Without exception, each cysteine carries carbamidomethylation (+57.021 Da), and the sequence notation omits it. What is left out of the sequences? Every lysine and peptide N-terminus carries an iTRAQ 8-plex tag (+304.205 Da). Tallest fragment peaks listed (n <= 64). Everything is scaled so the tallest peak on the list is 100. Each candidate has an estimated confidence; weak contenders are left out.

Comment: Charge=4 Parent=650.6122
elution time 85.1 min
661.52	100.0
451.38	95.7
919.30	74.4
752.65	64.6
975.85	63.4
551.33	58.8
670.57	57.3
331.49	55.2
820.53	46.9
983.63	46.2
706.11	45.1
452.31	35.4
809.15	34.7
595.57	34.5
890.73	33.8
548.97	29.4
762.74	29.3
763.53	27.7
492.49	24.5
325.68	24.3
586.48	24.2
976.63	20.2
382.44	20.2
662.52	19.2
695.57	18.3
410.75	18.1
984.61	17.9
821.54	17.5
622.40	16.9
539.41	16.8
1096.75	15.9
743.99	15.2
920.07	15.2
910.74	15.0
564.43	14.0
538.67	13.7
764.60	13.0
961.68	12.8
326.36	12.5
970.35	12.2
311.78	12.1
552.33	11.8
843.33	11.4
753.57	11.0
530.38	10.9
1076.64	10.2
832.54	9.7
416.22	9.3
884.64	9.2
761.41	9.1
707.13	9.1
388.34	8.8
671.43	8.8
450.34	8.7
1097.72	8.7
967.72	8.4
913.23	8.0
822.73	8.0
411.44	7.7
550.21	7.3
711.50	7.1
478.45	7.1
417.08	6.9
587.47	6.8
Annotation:
451.38  y1
564.43  y2
661.52  y3
331.49  y3²⁺
388.34  y4²⁺
832.54  y5
961.68  y6
1076.64  y7
595.57  y8²⁺
695.57  y10²⁺
752.65  y11²⁺
809.15  y12²⁺
890.73  y13²⁺
919.30  y14²⁺
975.85  y15²⁺
551.33  b2
820.53  b5
983.63  b6
1096.75  b7
670.57  b9²⁺
706.11  b10²⁺
762.74  b11²⁺
884.64  b13²⁺
913.23  b14²⁺
970.35  b15²⁺
552.33  b2+i
662.52  y3+i
821.54  b5+i
984.61  b6+i
1097.72  b7+i
Suggested sequence: M[+15.9949]VVLGYINEAIDEGNPLK (prob. 99%)
Formula: C102[13C]14H191N27[15N]2O35S; Mass error: +0.3 ppm; Backbone bonds with an ion: 16 of 17; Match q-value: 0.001; Precursor neutral mass: 2598.420 Da; Order taken from the database: M1-V2

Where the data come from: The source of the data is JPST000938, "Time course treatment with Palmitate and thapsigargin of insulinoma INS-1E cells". Sample from Rattus rattus. The proteins underwent trypsin digestion. How were the spectra acquired? On LTQ Orbitrap Velos, using CID. Fragment masses are of low resolution, good to about 0.5 m/z.